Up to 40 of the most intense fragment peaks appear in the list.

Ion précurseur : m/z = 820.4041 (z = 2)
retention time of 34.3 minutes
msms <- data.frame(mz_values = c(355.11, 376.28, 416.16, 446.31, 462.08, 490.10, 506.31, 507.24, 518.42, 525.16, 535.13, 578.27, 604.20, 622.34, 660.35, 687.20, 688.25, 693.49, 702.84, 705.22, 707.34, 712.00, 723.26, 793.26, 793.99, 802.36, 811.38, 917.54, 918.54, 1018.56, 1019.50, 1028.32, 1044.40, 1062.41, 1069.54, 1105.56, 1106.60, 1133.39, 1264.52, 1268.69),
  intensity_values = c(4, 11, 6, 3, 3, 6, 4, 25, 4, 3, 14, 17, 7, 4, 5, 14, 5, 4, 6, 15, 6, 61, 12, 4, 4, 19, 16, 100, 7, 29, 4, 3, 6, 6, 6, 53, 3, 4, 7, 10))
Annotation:
355.11,b4-NH3
376.28,y1
507.24,y2
535.13,b5
578.27,y3
604.20,b6-H2O
622.34,b6
702.84,y11-H2O++
705.22,b7-H2O
707.34,y4
712.00,y11++
723.26,b7
802.36,b8-H2O or y5-H2O
811.38,precursor-H2O++
917.54,y6
918.54,y6 isotope
1018.56,y7
1019.50,y7 isotope
1044.40,b10-H2O
1062.41,b10
1105.56,y8
1106.60,y8 isotope
1133.39,b11
1264.52,b12
1268.69,y9
Proposed peptide: C[+57.0215]GPGYSTPLEAMK[+229.1629]
Reliability: 0.99
Next best: nothing close
Modified residues: carbamidomethylation on C1 and a TMT 6/10/11-plex tag on K13 | Formula: C68[13C]4H115N16[15N]O22S2 | Theoretical neutral mass: 1638.7949 Da | Error: -0.7 ppm | Matched intensity: 86% | Bond coverage: 9 of 12 | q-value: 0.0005 | Order taken from the database: C1-G2, P3-G4, P8-L9

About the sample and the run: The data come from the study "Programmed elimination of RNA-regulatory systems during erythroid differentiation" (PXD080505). The study's record names Homo sapiens and Mus musculus. Recorded for this sample: material: sorted blood reticulocytes; method: TMT multiplexed, SPS-MS3 with FAIMS; fraction: BPRP fraction 01. Peptides were generated by digestion with trypsin. The fragments were produced by CID. Fragment masses are of low resolution, good to about 0.5 m/z.